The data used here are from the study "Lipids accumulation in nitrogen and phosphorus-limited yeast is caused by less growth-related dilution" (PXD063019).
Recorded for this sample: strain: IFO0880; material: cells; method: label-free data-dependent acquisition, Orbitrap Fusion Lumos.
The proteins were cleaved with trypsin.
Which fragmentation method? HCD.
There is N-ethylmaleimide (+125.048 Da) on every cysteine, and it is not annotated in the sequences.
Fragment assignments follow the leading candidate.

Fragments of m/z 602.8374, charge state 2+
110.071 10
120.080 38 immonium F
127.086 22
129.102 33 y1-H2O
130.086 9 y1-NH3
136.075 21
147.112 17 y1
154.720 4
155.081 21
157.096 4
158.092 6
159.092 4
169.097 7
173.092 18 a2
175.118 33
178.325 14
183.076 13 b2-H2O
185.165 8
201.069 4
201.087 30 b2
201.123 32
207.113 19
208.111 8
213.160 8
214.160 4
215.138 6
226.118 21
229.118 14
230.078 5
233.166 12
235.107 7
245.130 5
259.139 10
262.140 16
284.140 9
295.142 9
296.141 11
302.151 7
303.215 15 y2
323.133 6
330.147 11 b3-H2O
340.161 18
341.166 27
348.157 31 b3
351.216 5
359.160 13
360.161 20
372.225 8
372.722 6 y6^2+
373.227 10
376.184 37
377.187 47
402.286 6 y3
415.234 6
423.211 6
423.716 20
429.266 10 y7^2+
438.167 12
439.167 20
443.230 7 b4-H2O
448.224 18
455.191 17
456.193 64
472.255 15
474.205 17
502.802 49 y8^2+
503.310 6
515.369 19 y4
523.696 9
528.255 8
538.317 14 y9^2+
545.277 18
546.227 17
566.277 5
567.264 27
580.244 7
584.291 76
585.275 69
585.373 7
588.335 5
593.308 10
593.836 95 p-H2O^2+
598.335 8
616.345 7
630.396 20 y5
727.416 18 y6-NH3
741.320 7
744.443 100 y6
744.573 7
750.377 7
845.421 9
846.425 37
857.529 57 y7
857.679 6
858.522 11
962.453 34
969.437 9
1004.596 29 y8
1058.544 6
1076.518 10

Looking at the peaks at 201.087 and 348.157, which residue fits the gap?
Between the peaks lies a gap of 147.070, matching phenylalanine (F), for which the residue mass is 147.068.

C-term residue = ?
K, lysine.

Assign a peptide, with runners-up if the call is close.
EAFINDLVRK, firm, 99%

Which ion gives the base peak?
The identity of the m/z 744.443 peak is y6: the last 6 residues (NDLVRK), charge 1+.

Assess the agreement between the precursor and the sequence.
The computed m/z is 602.8379; the error is therefore -0.8 ppm.

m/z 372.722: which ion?
The peak at m/z 372.722 belongs to y6^2+, i.e. the last 6 residues (NDLVRK), charge 2+.